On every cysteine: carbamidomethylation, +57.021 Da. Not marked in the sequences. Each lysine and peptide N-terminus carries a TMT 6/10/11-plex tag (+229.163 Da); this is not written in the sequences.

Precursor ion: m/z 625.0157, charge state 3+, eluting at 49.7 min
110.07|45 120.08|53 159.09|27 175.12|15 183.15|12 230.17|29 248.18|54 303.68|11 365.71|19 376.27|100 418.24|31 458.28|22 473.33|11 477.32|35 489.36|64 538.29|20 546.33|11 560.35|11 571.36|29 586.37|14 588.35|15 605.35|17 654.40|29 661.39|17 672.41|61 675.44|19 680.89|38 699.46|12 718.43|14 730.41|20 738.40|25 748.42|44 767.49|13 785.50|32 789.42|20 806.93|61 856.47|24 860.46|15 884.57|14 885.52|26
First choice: GIGGFSPLSGFM(+15.99)TK
Posterior probability: 0.80
Other contenders: something else, 0.20
Identified fragments:
mz,ion
376.27,y1
477.32,y2
661.39,b5
748.42,b6
303.68,y3-H2O++
730.41,b6-H2O
120.08,Imm-F
230.17,cleaved tag

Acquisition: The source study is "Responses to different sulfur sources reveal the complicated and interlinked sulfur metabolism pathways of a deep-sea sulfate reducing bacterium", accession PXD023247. Material from Oceanidesulfovibrio marinus was analysed. The sample: run type: fraction series; strain: CS1; material: cells. Digest: trypsin. Data were collected with HCD fragmentation on Q Exactive Plus.